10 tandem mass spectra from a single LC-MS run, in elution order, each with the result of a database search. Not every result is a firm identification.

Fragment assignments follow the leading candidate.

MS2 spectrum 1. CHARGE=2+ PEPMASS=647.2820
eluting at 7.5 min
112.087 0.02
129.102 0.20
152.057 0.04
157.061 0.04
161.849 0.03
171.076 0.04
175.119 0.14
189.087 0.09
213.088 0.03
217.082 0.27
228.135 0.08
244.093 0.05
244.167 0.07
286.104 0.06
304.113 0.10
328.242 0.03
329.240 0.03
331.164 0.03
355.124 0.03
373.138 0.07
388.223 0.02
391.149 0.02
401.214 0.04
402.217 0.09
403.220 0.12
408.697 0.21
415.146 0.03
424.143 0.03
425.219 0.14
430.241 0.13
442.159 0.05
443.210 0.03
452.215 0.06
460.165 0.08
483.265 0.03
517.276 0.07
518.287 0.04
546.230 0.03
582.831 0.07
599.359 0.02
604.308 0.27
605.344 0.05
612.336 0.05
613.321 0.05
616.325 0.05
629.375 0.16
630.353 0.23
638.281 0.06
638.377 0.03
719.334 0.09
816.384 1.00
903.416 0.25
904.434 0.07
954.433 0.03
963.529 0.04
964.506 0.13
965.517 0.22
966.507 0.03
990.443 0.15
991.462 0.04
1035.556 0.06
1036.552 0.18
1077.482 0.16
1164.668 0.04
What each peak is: {"immonium R-NH3": 112.087, "y1+": 175.119, "a2+": 189.087, "PD internal": 213.088, "b2+": 217.082, "b3-H2O+": 286.104, "b3+": 304.113, "b4-H2O+": 373.138, "b4+": 391.149, "y8++": 408.697, "y4+": 430.241, "y9-H2O++": 443.210, "y9++": 452.215, "b5-H2O+": 460.165, "y5+": 517.276, "y6+": 604.308, "p-H2O++": 638.281, "y7+": 719.334, "y8+": 816.384, "y9+": 903.416, "y10+": 990.443, "y11+": 1077.482}
Proposed peptides:
#1 TDSSSPDSSPASR (confidence 0.99)

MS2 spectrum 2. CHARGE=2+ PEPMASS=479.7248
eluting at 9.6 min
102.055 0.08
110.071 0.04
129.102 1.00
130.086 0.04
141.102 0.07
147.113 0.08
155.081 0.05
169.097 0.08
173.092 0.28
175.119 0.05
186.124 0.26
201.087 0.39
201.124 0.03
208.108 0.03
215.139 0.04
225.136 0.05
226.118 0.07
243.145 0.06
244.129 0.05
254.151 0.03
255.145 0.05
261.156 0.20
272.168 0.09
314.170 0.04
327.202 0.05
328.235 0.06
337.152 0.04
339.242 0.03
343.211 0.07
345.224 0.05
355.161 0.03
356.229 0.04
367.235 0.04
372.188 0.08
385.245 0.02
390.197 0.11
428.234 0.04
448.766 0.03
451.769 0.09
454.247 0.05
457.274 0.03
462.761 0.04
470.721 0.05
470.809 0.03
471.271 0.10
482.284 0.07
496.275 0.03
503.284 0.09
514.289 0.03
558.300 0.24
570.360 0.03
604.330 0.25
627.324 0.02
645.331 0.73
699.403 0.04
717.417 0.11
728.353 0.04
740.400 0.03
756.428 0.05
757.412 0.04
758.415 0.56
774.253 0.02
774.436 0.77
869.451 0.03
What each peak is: {"a1+": 102.055, "immonium H": 110.071, "y1+": 175.119, "y3+": 345.224, "p-H2O++": 470.721, "y4+": 482.284, "y6+": 728.353}
Proposed peptides:
#1 ETDMHGIR (confidence 0.90)
Probable second peptide in the scan: GKGLTIENK (2+, m/z 480.28): y1+ 147.113, b2+ 186.124, b3+ 243.145, y2+ 261.156, b4+ 356.229, y3+ 390.197, b5+ 457.274, y4+ 503.284, b6+ 570.360, y5+ 604.330, b7+ 699.403, y6+ 717.417, y7+ 774.436

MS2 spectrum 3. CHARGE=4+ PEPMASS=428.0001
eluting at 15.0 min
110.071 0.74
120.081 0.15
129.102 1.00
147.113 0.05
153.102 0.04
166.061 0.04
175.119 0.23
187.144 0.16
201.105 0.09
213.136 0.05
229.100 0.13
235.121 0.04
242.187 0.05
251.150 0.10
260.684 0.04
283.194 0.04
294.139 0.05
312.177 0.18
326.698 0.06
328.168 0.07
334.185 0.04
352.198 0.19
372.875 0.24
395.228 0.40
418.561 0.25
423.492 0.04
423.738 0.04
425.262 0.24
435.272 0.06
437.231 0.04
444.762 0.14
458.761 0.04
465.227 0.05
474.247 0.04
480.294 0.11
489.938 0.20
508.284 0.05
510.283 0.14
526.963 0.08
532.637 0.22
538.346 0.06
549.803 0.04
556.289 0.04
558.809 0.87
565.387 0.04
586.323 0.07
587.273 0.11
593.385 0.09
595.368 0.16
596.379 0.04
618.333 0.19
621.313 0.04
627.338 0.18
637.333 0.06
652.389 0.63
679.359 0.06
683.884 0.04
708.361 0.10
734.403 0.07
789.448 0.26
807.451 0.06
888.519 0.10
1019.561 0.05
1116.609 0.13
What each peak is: {"immonium H": 110.071, "y1+": 175.119, "PM-CO internal": 201.105, "y3++": 213.136, "PM internal": 229.100, "HP internal": 235.121, "b2+": 242.187, "LH internal": 251.150, "y2+": 312.177, "y6++": 326.698, "PMV internal": 328.168, "TLH internal": 352.198, "y10+++": 372.875, "y7++": 395.228, "y11+++": 418.561, "y3+": 425.262, "y8++": 444.762, "HPMV internal": 465.227, "KTLH internal": 480.294, "y13+++": 489.938, "y9++": 510.283, "y14+++": 532.637, "y4+": 538.346, "y10++": 558.809, "b11++": 586.323, "y5+": 595.368, "y11++": 627.338, "y6+": 652.389, "y12++": 683.884, "y13++": 734.403, "y7+": 789.448, "y8+": 888.519, "y9+": 1019.561, "y10+": 1116.609}
Proposed peptides:
#1 LKTLHPMVHGGLLHR (confidence 0.99)

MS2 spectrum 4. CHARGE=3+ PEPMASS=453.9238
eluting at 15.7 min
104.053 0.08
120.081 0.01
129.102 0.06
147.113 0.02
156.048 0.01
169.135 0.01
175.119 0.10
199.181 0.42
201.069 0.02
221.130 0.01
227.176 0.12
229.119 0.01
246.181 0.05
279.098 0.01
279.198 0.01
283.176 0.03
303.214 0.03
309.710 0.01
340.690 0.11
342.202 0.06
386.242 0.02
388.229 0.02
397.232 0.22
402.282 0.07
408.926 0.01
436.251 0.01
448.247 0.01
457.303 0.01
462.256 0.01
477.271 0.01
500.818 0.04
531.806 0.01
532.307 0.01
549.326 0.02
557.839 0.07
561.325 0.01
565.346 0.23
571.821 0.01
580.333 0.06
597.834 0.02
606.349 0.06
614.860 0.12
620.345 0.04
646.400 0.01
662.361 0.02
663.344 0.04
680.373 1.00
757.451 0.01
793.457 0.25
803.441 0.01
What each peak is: {"immonium M": 104.053, "y1+": 175.119, "y4++": 279.198, "p-NH3+++": 448.247, "y7++": 457.303, "y8++": 500.818, "y9-NH3++": 549.326, "y9++": 557.839, "y10-NH3++": 606.349, "y10++": 614.860}
Proposed peptides:
#1 MNNSLKDRLIR (confidence 0.90)

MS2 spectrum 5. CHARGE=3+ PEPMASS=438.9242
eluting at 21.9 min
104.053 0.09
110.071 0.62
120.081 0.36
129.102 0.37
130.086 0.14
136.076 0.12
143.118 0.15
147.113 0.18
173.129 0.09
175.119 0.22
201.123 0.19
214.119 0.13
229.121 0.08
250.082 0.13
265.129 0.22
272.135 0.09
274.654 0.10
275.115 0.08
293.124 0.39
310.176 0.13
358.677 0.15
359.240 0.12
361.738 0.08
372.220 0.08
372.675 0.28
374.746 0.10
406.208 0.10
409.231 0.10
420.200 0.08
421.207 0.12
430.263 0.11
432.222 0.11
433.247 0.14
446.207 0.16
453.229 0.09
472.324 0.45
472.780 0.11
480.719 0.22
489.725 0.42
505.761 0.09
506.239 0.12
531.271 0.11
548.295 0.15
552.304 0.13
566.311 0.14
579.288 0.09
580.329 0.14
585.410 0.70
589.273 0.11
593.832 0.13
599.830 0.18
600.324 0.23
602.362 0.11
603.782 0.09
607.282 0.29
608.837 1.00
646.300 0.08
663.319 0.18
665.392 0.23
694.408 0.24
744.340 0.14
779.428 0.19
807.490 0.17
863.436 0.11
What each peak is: {"y1-H2O+": 129.102, "y1-NH3+": 130.086, "y1+": 147.113, "y4-NH3++": 229.121, "p-NH3+++": 433.247, "y10++": 593.832, "b5+": 600.324, "y5+": 602.362}
Proposed peptides:
#1 KGLDWIKNNVK (confidence 0.90)
Probable second peptide in the scan: RDFSTHFSLDNMRK (4+, m/z 439.22): b2+ 272.135, b4+ 506.239, y4+ 548.295, b5+ 607.282, b6+ 744.340, y7+ 863.436

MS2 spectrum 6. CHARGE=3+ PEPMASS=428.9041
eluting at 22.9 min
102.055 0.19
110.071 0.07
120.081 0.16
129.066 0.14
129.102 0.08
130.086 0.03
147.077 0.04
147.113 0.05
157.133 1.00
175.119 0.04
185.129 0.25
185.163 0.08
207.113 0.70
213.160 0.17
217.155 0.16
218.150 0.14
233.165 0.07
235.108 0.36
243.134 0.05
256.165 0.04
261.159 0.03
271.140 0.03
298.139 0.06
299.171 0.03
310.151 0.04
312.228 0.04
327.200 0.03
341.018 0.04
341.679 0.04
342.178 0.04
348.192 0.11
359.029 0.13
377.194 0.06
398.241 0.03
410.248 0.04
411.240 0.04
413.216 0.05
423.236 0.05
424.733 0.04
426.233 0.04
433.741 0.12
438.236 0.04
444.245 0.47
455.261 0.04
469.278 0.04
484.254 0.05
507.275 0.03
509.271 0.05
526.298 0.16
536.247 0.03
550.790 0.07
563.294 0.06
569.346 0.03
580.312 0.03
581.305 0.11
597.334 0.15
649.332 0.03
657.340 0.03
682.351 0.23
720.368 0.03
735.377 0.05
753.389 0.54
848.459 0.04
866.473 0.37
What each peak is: {"immonium E": 102.055, "immonium H": 110.071, "immonium F": 120.081, "y1-H2O+": 129.102, "y1-NH3+": 130.086, "y1+": 147.113, "a2+": 157.133, "b2+": 185.129, "SF-CO internal": 207.113, "y2+": 218.150, "FL-CO internal": 233.165, "SF internal": 235.108, "FL internal": 261.159, "PEA internal": 298.139, "ATH internal": 310.151, "y6++": 341.679, "ISF internal": 348.192, "y7++": 377.194, "LATH internal": 423.236, "y8-H2O++": 424.733, "y4-H2O+": 426.233, "y8++": 433.741, "y4+": 444.245, "y9++": 507.275, "y10++": 550.790, "y5-H2O+": 563.294, "y5+": 581.305, "y6+": 682.351, "y7-H2O+": 735.377, "y7+": 753.389, "y8-H2O+": 848.459, "y8+": 866.473}
Proposed peptides:
#1 AISFLATHPEAK (confidence 0.99)

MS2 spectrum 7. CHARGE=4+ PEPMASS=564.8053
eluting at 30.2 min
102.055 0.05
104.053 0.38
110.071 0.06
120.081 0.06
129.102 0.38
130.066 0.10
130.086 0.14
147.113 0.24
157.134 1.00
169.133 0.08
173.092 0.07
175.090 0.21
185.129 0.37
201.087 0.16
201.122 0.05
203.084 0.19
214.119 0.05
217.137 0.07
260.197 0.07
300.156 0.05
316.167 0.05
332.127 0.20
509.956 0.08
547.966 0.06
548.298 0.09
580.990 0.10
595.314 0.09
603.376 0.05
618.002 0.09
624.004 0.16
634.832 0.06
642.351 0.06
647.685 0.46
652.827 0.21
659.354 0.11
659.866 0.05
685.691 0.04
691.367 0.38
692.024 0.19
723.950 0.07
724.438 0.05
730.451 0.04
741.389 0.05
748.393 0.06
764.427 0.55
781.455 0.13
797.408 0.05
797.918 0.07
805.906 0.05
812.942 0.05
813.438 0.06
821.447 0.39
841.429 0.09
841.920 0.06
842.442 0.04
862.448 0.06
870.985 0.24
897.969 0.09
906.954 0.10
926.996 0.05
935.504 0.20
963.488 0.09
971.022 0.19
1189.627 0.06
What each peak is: {"immonium E": 102.055, "immonium M": 104.053, "immonium H": 110.071, "immonium F": 120.081, "y1-H2O+": 129.102, "y1-NH3+": 130.086, "y1+": 147.113, "a2+": 157.134, "AE-CO internal": 173.092, "MA-CO internal": 175.090, "b2+": 185.129, "AE internal": 201.087, "y4-NH3++": 201.122, "MA internal": 203.084, "VN internal": 214.119, "y2+": 260.197, "AEV internal": 300.156, "b3+": 316.167, "MAE internal": 332.127, "y13+++": 509.956, "y14+++": 547.966, "y14+++ isotope": 548.298, "y15+++": 580.990, "y10++": 595.314, "y16+++": 624.004, "y17+++": 647.685, "y11++": 659.354, "y18+++": 691.367, "y7-NH3+": 748.393, "y13++": 764.427, "y14-NH3++": 812.942, "y14-NH3++ isotope": 813.438, "y14++": 821.447, "y15++": 870.985, "y16-NH3++": 926.996, "y16++": 935.504, "b17++": 963.488, "y17++": 971.022, "y10+": 1189.627}
Proposed peptides:
#1 ALMAEVNPLKHRMEAFSALK (confidence 0.99)

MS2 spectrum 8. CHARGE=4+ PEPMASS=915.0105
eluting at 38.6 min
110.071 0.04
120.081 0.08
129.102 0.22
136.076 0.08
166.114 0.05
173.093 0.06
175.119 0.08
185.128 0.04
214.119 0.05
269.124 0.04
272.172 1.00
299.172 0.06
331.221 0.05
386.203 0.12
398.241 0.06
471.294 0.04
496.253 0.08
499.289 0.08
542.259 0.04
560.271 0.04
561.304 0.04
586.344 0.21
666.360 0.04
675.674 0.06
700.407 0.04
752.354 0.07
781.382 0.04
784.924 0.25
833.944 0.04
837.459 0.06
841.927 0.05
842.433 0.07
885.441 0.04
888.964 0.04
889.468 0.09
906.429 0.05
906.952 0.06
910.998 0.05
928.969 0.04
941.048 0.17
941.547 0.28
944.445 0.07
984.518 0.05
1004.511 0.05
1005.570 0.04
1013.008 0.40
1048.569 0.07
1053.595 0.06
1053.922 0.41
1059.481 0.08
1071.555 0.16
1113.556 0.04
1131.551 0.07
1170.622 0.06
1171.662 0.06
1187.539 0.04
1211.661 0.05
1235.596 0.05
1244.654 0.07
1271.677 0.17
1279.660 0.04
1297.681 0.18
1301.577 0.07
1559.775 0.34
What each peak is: {"immonium H": 110.071, "immonium F": 120.081, "y2++": 166.114, "b2+": 173.093, "y1+": 175.119, "y2+": 331.221, "b4+": 386.203, "a5+": 471.294, "b5+": 499.289, "y10++": 586.344, "y12++": 700.407, "b17++": 888.964, "y17++": 941.048, "y17++ isotope": 941.547, "y29+++": 1053.595, "b21-NH3++": 1071.555}
Proposed peptides:
#1 TAVNIPEGKNLVGAFHQPSVVVIDPTTLVTLDRR (confidence 0.60)
Probable second peptide in the scan: FDPTVTVSFHLTVDPR (2+, m/z 915.97): y2+ 272.172, b5+ 560.271, y7+ 837.459, b10+ 1131.551, y10+ 1170.622, y11+ 1271.677, b14+ 1559.775

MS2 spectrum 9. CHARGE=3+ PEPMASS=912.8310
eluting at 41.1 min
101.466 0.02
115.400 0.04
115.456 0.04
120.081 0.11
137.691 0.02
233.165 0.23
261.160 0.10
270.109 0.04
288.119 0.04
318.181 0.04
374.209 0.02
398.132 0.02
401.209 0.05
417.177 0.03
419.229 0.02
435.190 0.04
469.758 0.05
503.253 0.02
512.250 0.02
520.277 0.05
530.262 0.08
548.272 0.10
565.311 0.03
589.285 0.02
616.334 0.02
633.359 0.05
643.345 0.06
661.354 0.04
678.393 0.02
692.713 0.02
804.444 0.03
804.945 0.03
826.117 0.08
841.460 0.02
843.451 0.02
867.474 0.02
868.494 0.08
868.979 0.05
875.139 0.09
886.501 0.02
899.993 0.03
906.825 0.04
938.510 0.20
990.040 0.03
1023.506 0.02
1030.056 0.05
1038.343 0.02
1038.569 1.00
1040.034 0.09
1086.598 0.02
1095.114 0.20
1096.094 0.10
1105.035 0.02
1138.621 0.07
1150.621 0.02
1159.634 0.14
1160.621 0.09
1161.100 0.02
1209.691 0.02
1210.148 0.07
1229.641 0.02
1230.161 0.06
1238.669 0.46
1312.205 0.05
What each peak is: {"immonium F": 120.081, "a2+": 233.165, "b2+": 261.160, "GTE-H2O internal": 270.109, "GTE internal": 288.119, "b3+": 318.181, "LPY internal": 374.209, "b4+": 419.229, "FGTE internal": 435.190, "y8++": 469.758, "a5+": 520.277, "b5-H2O+": 530.262, "b5+": 548.272, "y5+": 565.311, "a6+": 633.359, "b11++": 643.345, "b6+": 661.354, "y6+": 678.393, "y14++": 804.444, "y14++ isotope": 804.945, "y22+++": 826.117, "y7+": 841.460, "b15++": 843.451, "y15++": 868.494, "y23+++": 875.139, "b16++": 899.993, "p-H2O+++": 906.825, "y8+": 938.510, "y17++": 990.040, "b18++": 1030.056, "y18++": 1038.569, "b19++": 1086.598, "y19++": 1095.114, "y10+": 1138.621, "y20-H2O++": 1150.621, "y20++": 1159.634, "y21++": 1210.148, "y22-H2O++": 1229.641, "y22-NH3++": 1230.161, "y22++": 1238.669, "y23++": 1312.205}
Proposed peptides:
#1 LFGTEIPNEKRIEASLPYIYGIGR (confidence 0.99)

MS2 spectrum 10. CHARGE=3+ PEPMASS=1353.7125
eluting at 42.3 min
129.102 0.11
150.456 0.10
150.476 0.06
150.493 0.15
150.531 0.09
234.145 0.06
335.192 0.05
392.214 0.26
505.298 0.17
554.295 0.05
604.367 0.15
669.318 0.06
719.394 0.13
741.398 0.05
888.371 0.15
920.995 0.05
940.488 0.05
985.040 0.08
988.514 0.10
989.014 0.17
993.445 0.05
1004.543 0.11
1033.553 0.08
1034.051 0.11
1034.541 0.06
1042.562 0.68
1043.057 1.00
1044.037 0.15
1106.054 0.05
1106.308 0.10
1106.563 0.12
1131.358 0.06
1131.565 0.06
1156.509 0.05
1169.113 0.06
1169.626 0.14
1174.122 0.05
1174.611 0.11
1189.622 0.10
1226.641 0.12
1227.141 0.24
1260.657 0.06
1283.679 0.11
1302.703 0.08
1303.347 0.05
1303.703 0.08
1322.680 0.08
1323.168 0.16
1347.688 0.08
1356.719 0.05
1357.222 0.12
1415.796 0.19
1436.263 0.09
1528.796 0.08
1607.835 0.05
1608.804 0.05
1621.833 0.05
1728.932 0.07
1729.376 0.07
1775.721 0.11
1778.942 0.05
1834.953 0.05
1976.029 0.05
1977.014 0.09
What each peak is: {"y1-H2O+": 129.102, "y2+": 234.145, "y3+": 335.192, "y4+": 392.214, "y5+": 505.298, "PAEGAK internal": 554.295, "y6+": 604.367, "y7+": 719.394, "b17++": 920.995, "b18++": 985.040, "y19++": 988.514, "y19++ isotope": 989.014, "y9+": 1004.543, "b19-H2O++": 1033.553, "b19-NH3++": 1034.051, "b19++": 1042.562, "b19++ isotope": 1043.057, "b22++": 1169.113, "y11+": 1189.622, "b23++": 1226.641, "b23++ isotope": 1227.141, "y12+": 1260.657, "b11+": 1302.703, "b11+ isotope": 1303.703, "y26++": 1322.680, "y13+": 1347.688, "b25++": 1356.719, "b25++ isotope": 1357.222, "b12+": 1415.796, "y15+": 1607.835, "y19+": 1976.029}
Proposed peptides:
#1 LLKEFRVEASELPAEGAKDPGVDLFSAGQWVDVIGTSK (confidence 0.90)

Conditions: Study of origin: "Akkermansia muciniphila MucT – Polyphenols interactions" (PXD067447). Sample from Akkermansia muciniphila ATCC BAA-835. The sample: strain: MucT (ATCC BAA-835); material: cells; medium: basal medium; treatment: vehicle control; time: 12 h. The protease here was trypsin. Tandem mass spectra were obtained on Orbitrap Exploris 480 by means of HCD fragmentation.